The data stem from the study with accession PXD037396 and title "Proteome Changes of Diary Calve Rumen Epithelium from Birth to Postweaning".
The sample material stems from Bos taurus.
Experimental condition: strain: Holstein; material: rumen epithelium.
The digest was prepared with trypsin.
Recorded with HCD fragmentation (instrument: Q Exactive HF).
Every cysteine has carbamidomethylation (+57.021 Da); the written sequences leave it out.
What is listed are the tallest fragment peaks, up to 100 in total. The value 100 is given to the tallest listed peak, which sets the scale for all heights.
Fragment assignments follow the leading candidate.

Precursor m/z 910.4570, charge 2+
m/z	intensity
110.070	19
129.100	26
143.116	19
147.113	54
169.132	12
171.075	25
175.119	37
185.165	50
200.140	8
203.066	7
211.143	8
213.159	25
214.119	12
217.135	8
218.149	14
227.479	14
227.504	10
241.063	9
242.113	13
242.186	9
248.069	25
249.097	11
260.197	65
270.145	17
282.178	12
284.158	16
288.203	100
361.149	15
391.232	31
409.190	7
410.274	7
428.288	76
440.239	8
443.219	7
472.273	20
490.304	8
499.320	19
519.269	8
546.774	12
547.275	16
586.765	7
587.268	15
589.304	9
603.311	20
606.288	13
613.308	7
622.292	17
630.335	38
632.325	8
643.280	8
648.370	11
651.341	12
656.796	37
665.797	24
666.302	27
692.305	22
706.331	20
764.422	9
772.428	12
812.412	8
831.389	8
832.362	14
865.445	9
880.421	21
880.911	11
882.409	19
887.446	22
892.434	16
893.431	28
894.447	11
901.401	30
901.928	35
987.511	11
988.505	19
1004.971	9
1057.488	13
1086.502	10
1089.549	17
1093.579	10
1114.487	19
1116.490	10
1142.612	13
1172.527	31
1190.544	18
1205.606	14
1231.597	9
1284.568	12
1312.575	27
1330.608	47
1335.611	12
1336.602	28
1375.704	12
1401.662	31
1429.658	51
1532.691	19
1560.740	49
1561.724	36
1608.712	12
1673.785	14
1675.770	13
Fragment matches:
260.20 y2
147.11 y1
1429.66 b14
1560.74 b15
1330.61 b13
630.34 b5
656.80 b13-18^2+
901.93 p-17^2+
1172.53 b11
1401.66 a14
391.23 y3
666.30 b13^2+ isotope
1312.58 b13-18
129.10 y1-18
248.07 b2
665.80 b13^2+
706.33 b14-18^2+
1190.54 y12
622.29 b12^2+
892.43 y8
361.15 b3
587.27 y12-17^2+
1673.79 b16
1057.49 b10
648.37 y6
242.19 y2-18
490.30 y4
586.77 b11^2+
613.31 b5-17
Ranked matches:
  SCILRPGGSEDASVMLK [99%]
PTMs: only the fixed ones; Error: +1.5 ppm; Backbone bonds with an ion: 11 of 16; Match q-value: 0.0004